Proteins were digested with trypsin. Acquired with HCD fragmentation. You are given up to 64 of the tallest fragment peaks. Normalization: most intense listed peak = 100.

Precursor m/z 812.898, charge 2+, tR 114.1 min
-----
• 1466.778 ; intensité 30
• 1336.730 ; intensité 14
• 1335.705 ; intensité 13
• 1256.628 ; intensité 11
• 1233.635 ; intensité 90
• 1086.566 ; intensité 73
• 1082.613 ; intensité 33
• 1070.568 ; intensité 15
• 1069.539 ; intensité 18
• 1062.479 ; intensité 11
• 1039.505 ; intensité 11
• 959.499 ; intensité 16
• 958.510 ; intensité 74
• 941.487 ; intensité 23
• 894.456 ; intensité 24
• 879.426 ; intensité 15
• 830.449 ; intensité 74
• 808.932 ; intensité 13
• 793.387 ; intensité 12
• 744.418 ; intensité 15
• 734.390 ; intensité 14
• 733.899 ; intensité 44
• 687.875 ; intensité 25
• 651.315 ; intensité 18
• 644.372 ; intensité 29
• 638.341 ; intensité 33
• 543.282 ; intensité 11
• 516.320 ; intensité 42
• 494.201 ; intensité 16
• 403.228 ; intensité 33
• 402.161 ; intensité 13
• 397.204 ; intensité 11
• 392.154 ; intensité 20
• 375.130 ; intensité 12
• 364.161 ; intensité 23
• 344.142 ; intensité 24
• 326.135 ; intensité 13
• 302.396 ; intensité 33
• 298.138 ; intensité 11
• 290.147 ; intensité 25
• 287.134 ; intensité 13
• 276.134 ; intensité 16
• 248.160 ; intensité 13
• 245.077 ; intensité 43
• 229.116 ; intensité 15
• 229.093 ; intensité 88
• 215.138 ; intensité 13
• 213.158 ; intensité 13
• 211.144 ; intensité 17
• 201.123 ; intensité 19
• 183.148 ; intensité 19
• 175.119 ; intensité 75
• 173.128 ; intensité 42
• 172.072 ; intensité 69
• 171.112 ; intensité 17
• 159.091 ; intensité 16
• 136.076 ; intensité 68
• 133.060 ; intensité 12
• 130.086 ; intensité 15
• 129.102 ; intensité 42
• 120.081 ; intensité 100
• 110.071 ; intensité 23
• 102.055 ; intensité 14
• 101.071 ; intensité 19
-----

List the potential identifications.
NGGYFQQWQLLDR (0.99)

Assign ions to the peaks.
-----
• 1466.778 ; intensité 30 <?>
• 1336.730 ; intensité 14 <?>
• 1335.705 ; intensité 13 <?>
• 1256.628 ; intensité 11 <?>
• 1233.635 ; intensité 90 <y9>
• 1086.566 ; intensité 73 <y8>
• 1082.613 ; intensité 33 <?>
• 1070.568 ; intensité 15 <?>
• 1069.539 ; intensité 18 <y8-NH3>
• 1062.479 ; intensité 11 <?>
• 1039.505 ; intensité 11 <?>
• 959.499 ; intensité 16 <y7+i>
• 958.510 ; intensité 74 <y7>
• 941.487 ; intensité 23 <y7-NH3>
• 894.456 ; intensité 24 <?>
• 879.426 ; intensité 15 <?>
• 830.449 ; intensité 74 <y6>
• 808.932 ; intensité 13 <?>
• 793.387 ; intensité 12 <?>
• 744.418 ; intensité 15 <?>
• 734.390 ; intensité 14 <?>
• 733.899 ; intensité 44 <?>
• 687.875 ; intensité 25 <?>
• 651.315 ; intensité 18 <?>
• 644.372 ; intensité 29 <y5>
• 638.341 ; intensité 33 <?>
• 543.282 ; intensité 11 <?>
• 516.320 ; intensité 42 <y4>
• 494.201 ; intensité 16 <?>
• 403.228 ; intensité 33 <y3>
• 402.161 ; intensité 13 <?>
• 397.204 ; intensité 11 <?>
• 392.154 ; intensité 20 <b4>
• 375.130 ; intensité 12 <b4-NH3>
• 364.161 ; intensité 23 <a4>
• 344.142 ; intensité 24 <?>
• 326.135 ; intensité 13 <?>
• 302.396 ; intensité 33 <?>
• 298.138 ; intensité 11 <?>
• 290.147 ; intensité 25 <y2>
• 287.134 ; intensité 13 <?>
• 276.134 ; intensité 16 <int(FQ)>
• 248.160 ; intensité 13 <?>
• 245.077 ; intensité 43 <?>
• 229.116 ; intensité 15 <int(LD)>
• 229.093 ; intensité 88 <b3>
• 215.138 ; intensité 13 <?>
• 213.158 ; intensité 13 <?>
• 211.144 ; intensité 17 <?>
• 201.123 ; intensité 19 <int(LD-CO)>
• 183.148 ; intensité 19 <?>
• 175.119 ; intensité 75 <y1>
• 173.128 ; intensité 42 <?>
• 172.072 ; intensité 69 <b2>
• 171.112 ; intensité 17 <?>
• 159.091 ; intensité 16 <immonium W>
• 136.076 ; intensité 68 <immonium Y>
• 133.060 ; intensité 12 <?>
• 130.086 ; intensité 15 <?>
• 129.102 ; intensité 42 <?>
• 120.081 ; intensité 100 <immonium F>
• 110.071 ; intensité 23 <?>
• 102.055 ; intensité 14 <?>
• 101.071 ; intensité 19 <immonium Q>
-----

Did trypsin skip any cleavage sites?
Zero missed sites.

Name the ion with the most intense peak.
The ion immonium F gives the peak at m/z 120.081; it corresponds to the immonium ion of phenylalanine.

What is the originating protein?
Disheveled-associated activator of morphogenesis 2 (Daam2, Q80U19, Mus musculus), residues 391 to 403; it is shared, with other genes numbering 1.

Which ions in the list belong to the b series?
b2, b3 and b4.